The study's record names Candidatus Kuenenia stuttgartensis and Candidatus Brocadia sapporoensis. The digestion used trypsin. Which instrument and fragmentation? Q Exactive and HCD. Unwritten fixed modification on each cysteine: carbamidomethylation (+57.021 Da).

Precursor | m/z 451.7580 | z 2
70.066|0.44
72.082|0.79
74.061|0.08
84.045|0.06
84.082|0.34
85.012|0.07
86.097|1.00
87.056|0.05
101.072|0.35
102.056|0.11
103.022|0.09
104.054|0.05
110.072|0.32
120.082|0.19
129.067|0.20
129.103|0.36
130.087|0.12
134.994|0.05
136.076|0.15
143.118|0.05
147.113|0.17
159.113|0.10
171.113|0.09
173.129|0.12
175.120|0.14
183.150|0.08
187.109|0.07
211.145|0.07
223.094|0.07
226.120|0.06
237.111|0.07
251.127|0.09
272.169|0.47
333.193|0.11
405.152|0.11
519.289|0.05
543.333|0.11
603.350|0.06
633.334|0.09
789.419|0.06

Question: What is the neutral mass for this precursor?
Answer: 901.501 Da; that is (m/z − 1.00728) times 2.

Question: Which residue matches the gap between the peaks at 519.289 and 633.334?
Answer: Peak-to-peak difference 114.045; matches asparagine (N), residue mass 114.043.

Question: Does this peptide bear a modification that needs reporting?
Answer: No, nothing to report.

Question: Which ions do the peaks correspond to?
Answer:
mz,ion
175.120,y1
519.289,y5
633.334,y6
789.419,y8
171.113,b2
143.118,a2
72.082,imm. V
86.097,imm. L/I
87.056,imm. N

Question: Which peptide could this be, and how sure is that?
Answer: IGVNSGSIR (0.99)